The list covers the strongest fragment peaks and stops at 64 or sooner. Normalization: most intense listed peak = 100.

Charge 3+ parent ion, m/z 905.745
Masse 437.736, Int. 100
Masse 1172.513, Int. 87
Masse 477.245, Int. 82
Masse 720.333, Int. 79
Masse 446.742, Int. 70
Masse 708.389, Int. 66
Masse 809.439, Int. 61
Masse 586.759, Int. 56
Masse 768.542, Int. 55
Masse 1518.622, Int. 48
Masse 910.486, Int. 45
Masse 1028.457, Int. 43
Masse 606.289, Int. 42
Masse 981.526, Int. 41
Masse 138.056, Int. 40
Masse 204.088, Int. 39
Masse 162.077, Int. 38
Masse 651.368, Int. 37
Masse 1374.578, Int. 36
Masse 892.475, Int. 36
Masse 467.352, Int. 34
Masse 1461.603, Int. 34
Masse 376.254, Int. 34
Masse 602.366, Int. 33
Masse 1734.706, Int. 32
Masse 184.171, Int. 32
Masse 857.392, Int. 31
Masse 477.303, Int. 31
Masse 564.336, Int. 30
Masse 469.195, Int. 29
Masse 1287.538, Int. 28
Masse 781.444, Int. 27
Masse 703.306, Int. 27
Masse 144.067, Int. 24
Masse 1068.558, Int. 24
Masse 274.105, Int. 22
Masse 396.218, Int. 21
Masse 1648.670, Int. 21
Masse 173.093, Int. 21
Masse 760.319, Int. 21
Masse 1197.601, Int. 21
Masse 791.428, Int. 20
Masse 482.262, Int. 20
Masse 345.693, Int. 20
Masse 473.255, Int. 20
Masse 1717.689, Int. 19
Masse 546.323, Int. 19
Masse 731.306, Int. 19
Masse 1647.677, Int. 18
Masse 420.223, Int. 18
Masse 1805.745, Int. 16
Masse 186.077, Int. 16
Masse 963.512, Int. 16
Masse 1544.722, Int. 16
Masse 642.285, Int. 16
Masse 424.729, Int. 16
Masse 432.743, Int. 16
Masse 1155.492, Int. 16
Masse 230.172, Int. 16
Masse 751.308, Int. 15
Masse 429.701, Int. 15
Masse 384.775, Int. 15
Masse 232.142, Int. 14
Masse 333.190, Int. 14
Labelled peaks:
232.142: y2
333.190: y3
420.223: y4
477.245: y5
606.289: y6
720.333: y7
857.392: y8
1028.457: y10
1172.513: y12
586.759: y12 2+
1287.538: y13
1374.578: y14
1461.603: y15
731.306: y15 2+
1518.622: y16
1647.677: y17
1734.706: y18
1805.745: y19
376.254: b1
477.303: b2
564.336: b3
651.368: b4
708.389: b5
809.439: b6
910.486: b7
981.526: b8
1068.558: b9
1197.601: b10
703.306: y7-NH3
1155.492: y12-NH3
751.308: y16-NH3 2+
1717.689: y18-NH3
546.323: b3-H2O
791.428: b6-H2O
892.475: b7-H2O
963.512: b8-H2O
781.444: a6
173.093: internal TA
274.105: internal SEG
1648.670: y17 13C
Sequence: (tmtpro)-ATSSGTTASEGSSDGSGNHNEGSTGR, 99%
Formula: C97[13C]7H168N34[15N]2O49
Calculated mass: 2714.1936 Da
Matched intensity: 65%
Organism: Mus musculus

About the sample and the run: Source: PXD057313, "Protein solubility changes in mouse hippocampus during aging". The analysed material came from Mus musculus. Recorded for this sample: run type: fraction series; material: hippocampus; fraction: 10. The digesting enzyme was trypsin. Acquisition details: instrument Orbitrap Exploris 480, fragmentation HCD.